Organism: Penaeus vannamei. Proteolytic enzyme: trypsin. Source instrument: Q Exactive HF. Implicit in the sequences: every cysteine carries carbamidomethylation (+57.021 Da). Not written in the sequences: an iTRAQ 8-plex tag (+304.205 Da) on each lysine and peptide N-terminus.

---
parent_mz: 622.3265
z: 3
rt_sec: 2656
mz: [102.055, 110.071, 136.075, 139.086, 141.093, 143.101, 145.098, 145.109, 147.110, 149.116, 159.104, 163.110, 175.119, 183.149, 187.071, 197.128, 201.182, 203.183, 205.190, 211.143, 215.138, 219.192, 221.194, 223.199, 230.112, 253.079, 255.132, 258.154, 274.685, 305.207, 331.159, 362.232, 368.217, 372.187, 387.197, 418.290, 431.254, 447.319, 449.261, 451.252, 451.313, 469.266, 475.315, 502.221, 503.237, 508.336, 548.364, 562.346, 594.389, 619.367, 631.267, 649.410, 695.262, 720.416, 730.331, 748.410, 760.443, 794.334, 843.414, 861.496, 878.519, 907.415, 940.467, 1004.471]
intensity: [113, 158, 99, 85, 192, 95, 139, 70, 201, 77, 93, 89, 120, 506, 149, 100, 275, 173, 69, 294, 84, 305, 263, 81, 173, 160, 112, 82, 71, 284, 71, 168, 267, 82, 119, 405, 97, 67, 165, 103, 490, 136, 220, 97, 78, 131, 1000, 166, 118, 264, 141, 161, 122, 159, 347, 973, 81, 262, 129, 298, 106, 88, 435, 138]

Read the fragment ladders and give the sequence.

The uncharged mass of the precursor at m/z 622.3265 (3+) is 1863.958 Da.

Starting from water plus a proton (19.018), the y series reads from the C-terminus:
y1 175.119: +156.101 = R
y 695.262: +520.143 = a gap, not read here
y 794.334: +99.072 = V
y 907.415: +113.081 = L/I
y 1004.471: +97.056 = P
Remaining mass between the last y ion and MH+: 860.49 = a gap, not read here

The b series is read from the N-terminus and starts from a proton (1.007):
b1 362.232: +361.225 = G with the terminal +304.21
b2 449.261: +87.029 = S
b3 562.346: +113.085 = L/I
b4 619.367: +57.021 = G
b5 748.410: +129.043 = E
b6 861.496: +113.086 = L/I

Reading, N- to C-terminus: GSLGELPLV<520.143>R (unresolved stretches are given as masses). Mass does not tell L from I, so L stands for either.

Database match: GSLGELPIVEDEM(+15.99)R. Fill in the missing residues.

EDEM(+15.99) accounts for the 520.143 gap (calc. 520.148).
The whole peptide comes to 1863.955 Da, against 1863.958 measured.

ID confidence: 99%
Peak assignments: 748.410 b5; 940.467 y8-CH4SO; 730.331 y6-CH4SO; 861.496 b6; 619.367 b4; 794.334 y6; 362.232 b1; 562.346 b3; 449.261 b2; 720.416 a5; 631.267 y5-CH4SO; 1004.471 y8; 843.414 y7-CH4SO; 695.262 y5; 175.119 y1; 387.197 y3-CH4SO; 102.055 immonium E; 431.254 b2-H2O; 502.221 y4-CH4SO; 907.415 y7; 258.154 y2-CH4SO